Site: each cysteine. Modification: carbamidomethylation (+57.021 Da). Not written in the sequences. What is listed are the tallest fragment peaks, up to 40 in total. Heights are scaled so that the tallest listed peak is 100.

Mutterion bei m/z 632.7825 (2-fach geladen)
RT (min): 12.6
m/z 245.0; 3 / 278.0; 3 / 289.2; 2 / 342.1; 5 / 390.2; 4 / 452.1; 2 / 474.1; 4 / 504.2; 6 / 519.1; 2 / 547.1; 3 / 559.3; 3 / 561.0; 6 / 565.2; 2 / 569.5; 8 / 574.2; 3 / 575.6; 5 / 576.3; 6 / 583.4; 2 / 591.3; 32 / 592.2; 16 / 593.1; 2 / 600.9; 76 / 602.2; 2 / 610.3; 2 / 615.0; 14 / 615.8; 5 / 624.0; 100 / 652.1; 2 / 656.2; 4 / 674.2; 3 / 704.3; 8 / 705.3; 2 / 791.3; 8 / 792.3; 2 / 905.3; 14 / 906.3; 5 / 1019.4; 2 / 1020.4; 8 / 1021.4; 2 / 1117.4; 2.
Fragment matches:
289.2: y2 +NR
390.2: y3 +T
504.2: y4 +N
591.3: y5 +S
704.3: y6 +I
791.3: y7 +S
905.3: y8 +N
1020.4: y9 +D
1117.4: y10 +P
559.3: y10++
245.0: b2 +M(ox)P
474.1: b4 +DN
561.0: b5 +S
674.2: b6 +I
574.2: y5-NH3
342.1: b3-H2O
656.2: b6-H2O
624.0: prec-H2O++
592.2: y5 13C
705.3: y6 13C
792.3: y7 13C
906.3: y8 13C
1021.4: y9 13C
Peptide matches: {"M(ox)PDNSISNTNR": "99%"}
Mods: oxidation on M1 | Elemental formula: C48H81N17O21S | Monoisotopic mass: 1263.5514 Da | Precursor error: -0.7 ppm | Matched intensity: 64% | Backbone bonds with an ion: 9 of 10 | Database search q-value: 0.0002 | Measured neutral mass: 1263.550 Da | Residues the ladder does not order: N10-R11

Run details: The sample: run type: standard; material: synthetic tryptic peptide pool. Note that the data were acquired on Orbitrap Fusion ETD with CID fragmentation. Fragment m/z values are accurate only to about 0.5. The sample consists of synthetic peptides.